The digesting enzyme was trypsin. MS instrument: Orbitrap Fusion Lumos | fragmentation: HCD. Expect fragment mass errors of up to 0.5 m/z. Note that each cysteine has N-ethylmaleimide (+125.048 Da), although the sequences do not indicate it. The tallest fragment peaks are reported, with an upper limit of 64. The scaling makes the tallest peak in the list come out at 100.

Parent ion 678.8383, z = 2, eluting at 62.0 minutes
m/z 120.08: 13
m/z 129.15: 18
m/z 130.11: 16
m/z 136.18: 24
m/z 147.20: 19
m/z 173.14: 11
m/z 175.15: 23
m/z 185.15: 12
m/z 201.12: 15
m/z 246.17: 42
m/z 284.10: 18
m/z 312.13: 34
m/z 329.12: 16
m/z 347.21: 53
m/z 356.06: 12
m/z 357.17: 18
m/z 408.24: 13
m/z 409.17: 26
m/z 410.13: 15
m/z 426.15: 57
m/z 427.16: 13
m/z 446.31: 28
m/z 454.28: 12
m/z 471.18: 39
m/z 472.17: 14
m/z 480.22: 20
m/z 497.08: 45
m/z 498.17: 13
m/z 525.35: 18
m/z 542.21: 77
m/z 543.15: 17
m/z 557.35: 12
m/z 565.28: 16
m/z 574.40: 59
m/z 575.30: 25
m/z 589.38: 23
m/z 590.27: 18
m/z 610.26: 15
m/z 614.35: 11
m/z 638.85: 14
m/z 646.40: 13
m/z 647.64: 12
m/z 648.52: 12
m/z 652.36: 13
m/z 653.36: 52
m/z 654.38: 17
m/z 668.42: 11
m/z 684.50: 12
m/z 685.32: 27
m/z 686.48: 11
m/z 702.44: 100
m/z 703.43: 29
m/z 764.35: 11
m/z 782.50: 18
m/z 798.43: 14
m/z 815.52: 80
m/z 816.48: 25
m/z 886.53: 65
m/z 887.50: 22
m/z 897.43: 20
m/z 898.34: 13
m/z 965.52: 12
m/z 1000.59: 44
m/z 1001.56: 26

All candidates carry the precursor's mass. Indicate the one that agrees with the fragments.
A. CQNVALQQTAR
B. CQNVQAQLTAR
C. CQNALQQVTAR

Which one? C, CQNALQQVTAR.

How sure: firm
Peak labels: [(175.15, "y1"), (201.12, "a1"), (246.17, "y2"), (329.12, "a2"), (347.21, "y3"), (357.17, "b2"), (408.24, "y7 2+"), (446.31, "y4"), (471.18, "b3"), (472.17, "b3 13C"), (542.21, "b4"), (543.15, "b4 13C"), (557.35, "y5-NH3"), (574.40, "y5"), (575.30, "y5 13C"), (702.44, "y6"), (703.43, "y6 13C"), (798.43, "y7-NH3"), (815.52, "y7"), (816.48, "y7 13C"), (886.53, "y8"), (887.50, "y8 13C"), (1000.59, "y9"), (1001.56, "y9 13C")]